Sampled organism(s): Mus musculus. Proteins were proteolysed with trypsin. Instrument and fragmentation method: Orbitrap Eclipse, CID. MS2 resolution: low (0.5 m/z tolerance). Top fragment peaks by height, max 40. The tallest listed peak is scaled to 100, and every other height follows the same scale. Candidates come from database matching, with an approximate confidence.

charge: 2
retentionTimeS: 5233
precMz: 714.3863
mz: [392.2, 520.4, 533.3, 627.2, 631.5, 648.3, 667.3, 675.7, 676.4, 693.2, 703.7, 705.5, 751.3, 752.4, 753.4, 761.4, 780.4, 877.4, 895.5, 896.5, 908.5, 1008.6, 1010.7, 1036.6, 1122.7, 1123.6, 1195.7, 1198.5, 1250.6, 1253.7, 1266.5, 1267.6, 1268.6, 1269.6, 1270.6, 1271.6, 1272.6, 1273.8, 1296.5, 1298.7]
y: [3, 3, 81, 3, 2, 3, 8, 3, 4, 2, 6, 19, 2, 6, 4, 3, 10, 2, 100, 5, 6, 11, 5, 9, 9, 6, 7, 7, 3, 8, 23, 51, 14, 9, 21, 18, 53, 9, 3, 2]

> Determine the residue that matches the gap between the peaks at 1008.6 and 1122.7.
The peaks are 114.1 apart, matching asparagine (N) with residue mass 114.0.

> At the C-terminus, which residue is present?
That is arginine (R).

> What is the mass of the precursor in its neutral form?
With 1.00728 as the proton mass, (m/z − 1.00728) × 2 = 1426.758 Da.

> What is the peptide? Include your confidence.
  (+304.21)-SQFLDLNMR	99%

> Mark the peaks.
533.3 → y4
648.3 → y5
761.4 → y6
908.5 → y7
1036.6 → y8
392.2 → b1
520.4 → b2
667.3 → b3
780.4 → b4
895.5 → b5
1008.6 → b6
1122.7 → b7
1253.7 → b8
877.4 → b5-18
705.5 → precursor-18^2
896.5 → b5 13C
1123.6 → b7 13C

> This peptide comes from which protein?
Guanine nucleotide-binding protein G(t) subunit alpha-2 (Gnat2, P50149), residues 305 to 313.

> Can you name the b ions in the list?
b1, b2, b3, b4, b5, b6, b7 and b8.

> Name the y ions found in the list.
y4, y5, y6, y7 and y8.

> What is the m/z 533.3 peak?
m/z 533.3 is y4: the last 4 residues (LNMR), charge 1+.